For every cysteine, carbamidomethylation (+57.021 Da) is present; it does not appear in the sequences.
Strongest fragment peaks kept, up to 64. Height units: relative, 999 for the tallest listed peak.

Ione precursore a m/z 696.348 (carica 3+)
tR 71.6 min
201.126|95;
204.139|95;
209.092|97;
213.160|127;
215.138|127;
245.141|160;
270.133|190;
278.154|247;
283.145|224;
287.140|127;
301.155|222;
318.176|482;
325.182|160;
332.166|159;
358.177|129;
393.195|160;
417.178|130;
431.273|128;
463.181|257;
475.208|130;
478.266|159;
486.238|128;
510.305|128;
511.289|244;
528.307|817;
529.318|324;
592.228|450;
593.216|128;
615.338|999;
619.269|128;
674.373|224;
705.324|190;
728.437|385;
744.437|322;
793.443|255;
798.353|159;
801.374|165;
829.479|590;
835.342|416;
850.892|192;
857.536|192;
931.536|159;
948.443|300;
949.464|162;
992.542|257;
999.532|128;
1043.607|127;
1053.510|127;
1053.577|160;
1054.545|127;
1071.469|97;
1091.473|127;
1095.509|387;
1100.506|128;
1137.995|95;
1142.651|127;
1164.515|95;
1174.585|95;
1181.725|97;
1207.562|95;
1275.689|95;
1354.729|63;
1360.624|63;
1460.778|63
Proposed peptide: DKPSYDEIFYTLSPINGK (prob. 0.90)
Modified residues: none
Bond coverage: 8 of 17
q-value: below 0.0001
Measured neutral mass: 2086.022 Da
Order not fixed by the main ion series: D1-E7, P14-I15, N16-K18
Fragment annotation: y3 +NGK 318.176, y5 +PI 528.307, y6 +S 615.338, y7 +L 728.437, y8 +T 829.479, y9 +Y 992.542, b7 835.342, b8 +I 948.443, b9 +F 1095.509, y3-NH3 301.155, y5-NH3 511.289, b5-H2O^2 287.140, internal-PSYD 463.181, internal-PSYDE 592.228

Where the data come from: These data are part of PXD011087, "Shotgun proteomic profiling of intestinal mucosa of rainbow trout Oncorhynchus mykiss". Species sampled: Oncorhynchus mykiss. The sample: material: posterior intestinal mucosa; treatment: Yersinia ruckeri biotype 1 (CSF007-82) bath exposure; time: 3 days post exposure; extract: FASP tryptic digest. Proteins were cut into peptides with trypsin. The instrument was TripleTOF 5600.